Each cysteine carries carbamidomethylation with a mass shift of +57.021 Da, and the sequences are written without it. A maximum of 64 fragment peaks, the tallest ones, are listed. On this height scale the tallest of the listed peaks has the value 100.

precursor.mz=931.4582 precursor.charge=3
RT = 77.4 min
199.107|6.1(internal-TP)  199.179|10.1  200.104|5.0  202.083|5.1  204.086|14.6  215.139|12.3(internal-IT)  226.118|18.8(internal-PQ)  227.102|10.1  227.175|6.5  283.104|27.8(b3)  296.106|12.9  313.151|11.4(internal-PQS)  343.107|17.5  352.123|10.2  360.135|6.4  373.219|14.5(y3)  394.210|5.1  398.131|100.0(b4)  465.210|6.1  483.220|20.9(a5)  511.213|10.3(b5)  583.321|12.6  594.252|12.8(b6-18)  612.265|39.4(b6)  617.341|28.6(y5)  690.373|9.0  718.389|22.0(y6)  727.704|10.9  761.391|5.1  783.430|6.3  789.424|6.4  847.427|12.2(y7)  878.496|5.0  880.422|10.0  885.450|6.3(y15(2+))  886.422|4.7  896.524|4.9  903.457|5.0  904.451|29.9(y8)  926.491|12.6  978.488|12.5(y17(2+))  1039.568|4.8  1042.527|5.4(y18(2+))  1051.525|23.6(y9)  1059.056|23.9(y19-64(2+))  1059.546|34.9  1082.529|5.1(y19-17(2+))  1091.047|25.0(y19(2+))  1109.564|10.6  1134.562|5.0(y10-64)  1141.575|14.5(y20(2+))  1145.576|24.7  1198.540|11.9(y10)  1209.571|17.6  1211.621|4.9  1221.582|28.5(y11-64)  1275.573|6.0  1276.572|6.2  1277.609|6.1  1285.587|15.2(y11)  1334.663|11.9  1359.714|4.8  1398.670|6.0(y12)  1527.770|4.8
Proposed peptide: [-17.0265]-QGNDITPQSVKDKLSM[+15.9949]FGETPFPTR
Posterior probability: 99%
Mods: cyclisation to pyroglutamate on the N-terminus and oxidation on M16 | Molecular formula: C122H190N32O41S | Calculated mass: 2791.3487 Da | Error: +1.5 ppm | Bond coverage: 16 of 24 | From protein: Uncharacterized protein (DPMN_108715, A0A9D4K9F4) | Location: 647-671 | Organism: Dreissena polymorpha

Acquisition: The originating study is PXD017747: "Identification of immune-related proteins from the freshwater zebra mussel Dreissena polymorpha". This one is from Dreissena polymorpha. Digestion protease: trypsin. Acquisition instrument: Q Exactive HF.